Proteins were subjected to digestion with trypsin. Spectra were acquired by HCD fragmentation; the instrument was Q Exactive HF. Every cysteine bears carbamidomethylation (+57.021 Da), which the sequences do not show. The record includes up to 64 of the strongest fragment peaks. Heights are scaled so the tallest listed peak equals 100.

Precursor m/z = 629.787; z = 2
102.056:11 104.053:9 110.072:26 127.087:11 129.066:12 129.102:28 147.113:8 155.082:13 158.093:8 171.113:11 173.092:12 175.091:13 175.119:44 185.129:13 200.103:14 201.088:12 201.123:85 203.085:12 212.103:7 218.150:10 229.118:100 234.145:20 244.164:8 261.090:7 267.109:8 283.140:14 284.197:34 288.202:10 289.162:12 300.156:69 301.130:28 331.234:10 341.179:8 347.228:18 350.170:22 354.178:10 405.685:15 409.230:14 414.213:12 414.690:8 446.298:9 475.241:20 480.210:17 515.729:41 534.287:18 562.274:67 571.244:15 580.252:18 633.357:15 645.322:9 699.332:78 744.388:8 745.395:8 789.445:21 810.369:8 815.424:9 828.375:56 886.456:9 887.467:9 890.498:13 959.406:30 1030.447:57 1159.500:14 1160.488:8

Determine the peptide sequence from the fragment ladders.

Precursor m/z = 629.787, charge = 2+, neutral mass = 1257.559 Da.

y ladder from the C-terminus, baseline water + proton = 19.018:
y1 175.119: +156.101 = R
y2 289.162: +114.043 = N
y3 475.241: +186.079 = W
y4 562.274: +87.033 = S
y5 699.332: +137.058 = H
y6 828.375: +129.043 = E
y8 1030.447: +202.072 = a gap that may be A + M, or D + S (this step gives no order)
y9 1159.500: +129.053 = E
Intact peptide (MH+) less the final y ion: 99.07 = V

b series | from N-terminus | start H+ (1.007):
b2 229.118: +228.111 = a gap that may be D + L/I, or E + V, or M + P (this step gives no order)
b3 300.156: +71.038 = A

The complement of y 828.375 lies 131.04 from b 300.156: M

Assigned peptide VEAMEHSWNR, theoretical mass 1257.556 Da.

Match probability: 99%
Labelled peaks:
175.119: y1
289.162: y2
475.241: y3
562.274: y4
699.332: y5
350.170: y5++
828.375: y6
414.690: y6++
480.210: y7++
1030.447: y8
515.729: y8++
1159.500: y9
580.252: y9++
229.118: b2
300.156: b3
158.093: y1-NH3
810.369: y6-H2O
405.685: y6-H2O++
571.244: y9-H2O++
201.123: a2
173.092: int EA-CO
175.091: int AM-CO
201.088: int EA
203.085: int AM
261.090: int ME
267.109: int EH
301.130: int WN
102.056: imm. E
104.053: imm. M
110.072: imm. H